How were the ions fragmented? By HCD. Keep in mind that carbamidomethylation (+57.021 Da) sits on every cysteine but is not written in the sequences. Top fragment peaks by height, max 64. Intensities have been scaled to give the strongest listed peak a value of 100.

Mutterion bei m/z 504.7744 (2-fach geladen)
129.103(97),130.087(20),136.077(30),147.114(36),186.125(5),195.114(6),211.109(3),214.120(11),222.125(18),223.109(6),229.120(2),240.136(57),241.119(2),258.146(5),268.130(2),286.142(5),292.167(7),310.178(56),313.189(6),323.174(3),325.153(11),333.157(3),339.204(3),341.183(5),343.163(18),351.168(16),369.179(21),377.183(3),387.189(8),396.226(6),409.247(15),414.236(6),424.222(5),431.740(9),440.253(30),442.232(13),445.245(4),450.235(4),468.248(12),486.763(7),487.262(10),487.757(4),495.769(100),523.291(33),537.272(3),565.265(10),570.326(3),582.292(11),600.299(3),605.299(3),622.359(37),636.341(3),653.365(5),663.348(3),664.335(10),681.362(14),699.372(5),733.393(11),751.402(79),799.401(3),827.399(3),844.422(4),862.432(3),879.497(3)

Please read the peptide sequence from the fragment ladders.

At charge 2+, a precursor m/z of 504.7744 gives a neutral mass of 1007.534 Da.

Starting from water plus a proton (19.018), the y series reads from the C-terminus:
y1 147.114: +128.096 = K
y2 310.178: +163.064 = Y
y3 409.247: +99.069 = V
y4 523.291: +114.044 = N
y5 622.359: +99.068 = V
y6 751.402: +129.043 = E
y7 879.497: +128.095 = K
From the last y ion to the whole peptide (MH+): 129.04 = E

With a proton (1.007) as the starting point, the b ladder from the N-terminus reads:
b2 258.146: +257.139 = a gap that fits E + K, or R + T (order open)
b3 387.189: +129.043 = E
b5 600.299: +213.110 = a gap that fits G + R, or N + V (order open)
b6 699.372: +99.073 = V
b7 862.432: +163.060 = Y
Between the last b ion and the whole peptide (MH+ - H2O): 128.10 = K

Peptide match EKEVNVYK; calc. mass 1007.529 Da.

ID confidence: very strong, 99%
Peak annotations:
  147.114 y1+
  310.178 y2+
  409.247 y3+
  523.291 y4+
  622.359 y5+
  751.402 y6+
  879.497 y7+
  440.253 y7++
  258.146 b2+
  387.189 b3+
  600.299 b5+
  699.372 b6+
  862.432 b7+
  129.103 y1-H2O+
  130.087 y1-NH3+
  292.167 y2-H2O+
  733.393 y6-H2O+
  431.740 y7-NH3++
  240.136 b2-H2O+
  241.119 b2-NH3+
  369.179 b3-H2O+
  468.248 b4-H2O+
  582.292 b5-H2O+
  681.362 b6-H2O+
  341.183 b6-H2O++
  844.422 b7-H2O+
  495.769 parent-H2O++
  186.125 VN-CO internal
  211.109 EV-H2O internal
  214.120 VN internal
  229.120 EV internal
  313.189 VNV internal
  325.153 EVN-H2O internal
  343.163 EVN internal
  377.183 NVY internal
  442.232 EVNV internal
  136.077 imm. Y